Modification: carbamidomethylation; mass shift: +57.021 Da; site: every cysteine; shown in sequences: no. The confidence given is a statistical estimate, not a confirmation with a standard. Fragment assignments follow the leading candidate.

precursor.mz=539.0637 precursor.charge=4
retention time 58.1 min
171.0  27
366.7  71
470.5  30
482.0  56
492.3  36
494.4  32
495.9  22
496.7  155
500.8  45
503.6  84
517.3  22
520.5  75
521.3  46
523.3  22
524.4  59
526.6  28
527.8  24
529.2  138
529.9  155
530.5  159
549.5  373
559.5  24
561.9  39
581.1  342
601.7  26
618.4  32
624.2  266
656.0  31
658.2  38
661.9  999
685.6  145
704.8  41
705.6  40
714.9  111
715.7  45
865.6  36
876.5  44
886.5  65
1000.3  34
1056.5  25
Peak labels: b2 (171.0), y9²⁺ (500.8), b10²⁺ (529.2), y10²⁺ or y4 (549.5), y16³⁺ (581.1), y17³⁺ (624.2), y18³⁺ (661.9), y19³⁺ (685.6), y13²⁺ (704.8), y8-NH3 (886.5), b10 (1056.5)
Best candidate: VALEGLR(+6.02)PTIPPGISPHVCK(+6.02)
P(correct): 99%
Theoretical neutral mass: 2152.2229 Da; Precursor mass error: +1.3 ppm; Intensity explained: 61%; Bonds covered: 7 of 19; From protein: Scaffold protein ILK (Ilk, O55222); Location: 404-423; Order taken from the database: G5-R7, P8-I10, P12-K20

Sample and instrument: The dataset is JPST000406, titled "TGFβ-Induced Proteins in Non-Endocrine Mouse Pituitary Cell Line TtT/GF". The biological material was derived from Mus musculus. Proteolytic enzyme: trypsin. Spectra from LTQ Orbitrap. Low-resolution MS/MS; allow 0.5 m/z on fragment masses.